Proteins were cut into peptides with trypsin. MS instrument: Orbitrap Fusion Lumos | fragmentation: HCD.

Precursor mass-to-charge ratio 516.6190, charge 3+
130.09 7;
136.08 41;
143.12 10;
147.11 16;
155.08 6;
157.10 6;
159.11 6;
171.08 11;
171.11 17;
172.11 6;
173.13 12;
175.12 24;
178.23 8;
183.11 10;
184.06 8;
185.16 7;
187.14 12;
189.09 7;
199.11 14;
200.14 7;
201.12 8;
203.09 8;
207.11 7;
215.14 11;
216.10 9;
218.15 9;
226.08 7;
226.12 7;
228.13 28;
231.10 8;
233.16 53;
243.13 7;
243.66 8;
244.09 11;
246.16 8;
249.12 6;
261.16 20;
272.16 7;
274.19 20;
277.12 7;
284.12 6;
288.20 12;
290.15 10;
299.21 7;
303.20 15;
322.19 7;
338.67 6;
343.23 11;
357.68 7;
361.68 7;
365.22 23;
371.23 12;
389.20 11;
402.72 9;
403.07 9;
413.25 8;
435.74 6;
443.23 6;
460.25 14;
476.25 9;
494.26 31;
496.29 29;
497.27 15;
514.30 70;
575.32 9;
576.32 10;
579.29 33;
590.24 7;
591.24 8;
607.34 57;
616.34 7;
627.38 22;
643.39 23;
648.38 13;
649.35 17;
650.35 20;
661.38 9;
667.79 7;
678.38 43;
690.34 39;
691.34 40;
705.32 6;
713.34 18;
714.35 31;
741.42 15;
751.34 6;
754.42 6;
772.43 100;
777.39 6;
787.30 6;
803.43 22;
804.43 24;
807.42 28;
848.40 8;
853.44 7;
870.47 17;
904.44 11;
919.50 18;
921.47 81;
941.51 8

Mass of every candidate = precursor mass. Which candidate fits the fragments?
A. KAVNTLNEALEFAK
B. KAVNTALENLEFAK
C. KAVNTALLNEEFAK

Candidate A.

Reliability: confident, 99%
Peak assignments:
130.09	y1-NH3+
147.11	y1+
183.11	y3++
200.14	b2+
201.12	y2-NH3+
218.15	y2+
299.21	b3+
365.22	y3+
413.25	b4+
435.74	b8++
443.23	int. NTLN
476.25	y4-H2O+
494.26	y4+
496.29	b5-H2O+
497.27	b5-NH3+
514.30	b5+
607.34	y5+
627.38	b6+
678.38	y6+
741.42	b7+
807.42	y7+
853.44	b8-NH3+
870.47	b8+
904.44	y8-NH3+
921.47	y8+
941.51	b9+